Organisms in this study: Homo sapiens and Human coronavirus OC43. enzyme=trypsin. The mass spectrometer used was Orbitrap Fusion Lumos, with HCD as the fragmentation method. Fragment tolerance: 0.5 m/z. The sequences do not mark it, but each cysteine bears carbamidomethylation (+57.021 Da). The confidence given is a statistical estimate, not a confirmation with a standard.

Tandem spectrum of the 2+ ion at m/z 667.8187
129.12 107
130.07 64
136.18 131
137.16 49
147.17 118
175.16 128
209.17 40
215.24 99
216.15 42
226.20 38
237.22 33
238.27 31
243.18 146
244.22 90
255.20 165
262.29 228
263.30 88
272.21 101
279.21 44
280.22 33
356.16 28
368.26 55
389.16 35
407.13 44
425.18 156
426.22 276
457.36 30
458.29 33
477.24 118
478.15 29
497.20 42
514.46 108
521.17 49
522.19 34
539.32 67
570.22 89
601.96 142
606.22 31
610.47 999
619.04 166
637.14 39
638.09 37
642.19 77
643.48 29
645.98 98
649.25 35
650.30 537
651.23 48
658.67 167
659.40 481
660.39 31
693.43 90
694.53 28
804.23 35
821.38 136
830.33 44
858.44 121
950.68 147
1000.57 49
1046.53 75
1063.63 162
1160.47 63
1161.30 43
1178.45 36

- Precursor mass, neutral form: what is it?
  First m/z − 1.00728, then × 2: 1333.623 Da.

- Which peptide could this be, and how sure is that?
  DRLEQSESTNR
Est. probability: 0.99

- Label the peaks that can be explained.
  y1: 175.16
y4: 477.24
y5: 606.22
y6: 693.43
y7: 821.38
y8: 950.68
y9: 1063.63
y10^2: 610.47
b2: 272.21
b4: 514.46
b5: 642.19
b7: 858.44
b10: 1160.47
b2-17: 255.20
b3-17: 368.26
b4-17: 497.20
precursor-18^2: 658.67
y4 isotope: 478.15
y6 isotope: 694.53
b10 isotope: 1161.30

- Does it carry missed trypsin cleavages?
  No cut occurred after R2, so the count is 1.

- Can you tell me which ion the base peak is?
  Peak m/z 610.47 -> y10^2: the last 10 residues (RLEQSESTNR), charge 2+.

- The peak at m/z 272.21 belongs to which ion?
  The m/z 272.21 peak is b2, meaning the first 2 residues (DR), charge 1+.